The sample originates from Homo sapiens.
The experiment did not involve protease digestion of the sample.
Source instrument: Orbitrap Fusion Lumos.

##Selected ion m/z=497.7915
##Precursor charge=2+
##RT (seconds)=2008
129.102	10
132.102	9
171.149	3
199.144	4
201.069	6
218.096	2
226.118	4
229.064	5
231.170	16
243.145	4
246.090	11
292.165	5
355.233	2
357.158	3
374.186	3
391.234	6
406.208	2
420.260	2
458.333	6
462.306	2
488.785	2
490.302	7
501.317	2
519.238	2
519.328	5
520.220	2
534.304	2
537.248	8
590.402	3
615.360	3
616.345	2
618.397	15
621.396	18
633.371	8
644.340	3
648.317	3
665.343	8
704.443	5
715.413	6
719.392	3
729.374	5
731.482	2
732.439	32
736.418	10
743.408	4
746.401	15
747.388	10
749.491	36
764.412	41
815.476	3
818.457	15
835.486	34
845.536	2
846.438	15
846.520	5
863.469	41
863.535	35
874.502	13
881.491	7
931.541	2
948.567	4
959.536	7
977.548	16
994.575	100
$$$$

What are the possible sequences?
MNKYKVVL 0.99

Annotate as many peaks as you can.
132.10 -> y1; 231.17 -> y2; 458.33 -> y4; 621.40 -> y5; 749.49 -> y6; 863.54 -> y7; 246.09 -> b2; 374.19 -> b3; 537.25 -> b4; 665.34 -> b5; 764.41 -> b6; 229.06 -> b2-NH3; 357.16 -> b3-NH3; 519.24 -> b4-H2O; 520.22 -> b4-NH3; 648.32 -> b5-NH3; 746.40 -> b6-H2O; 747.39 -> b6-NH3; 218.10 -> a2; 736.42 -> a6; 488.79 -> precursor-H2O^2+; 994.58 -> precursor; 171.15 -> VV-CO internal; 199.14 -> VV internal; 243.15 -> NK internal; 292.17 -> KY internal; 391.23 -> YKV internal; 406.21 -> NKY internal; 420.26 -> KYK internal; 490.30 -> YKVV internal; 519.33 -> KYKV internal; 534.30 -> NKYK internal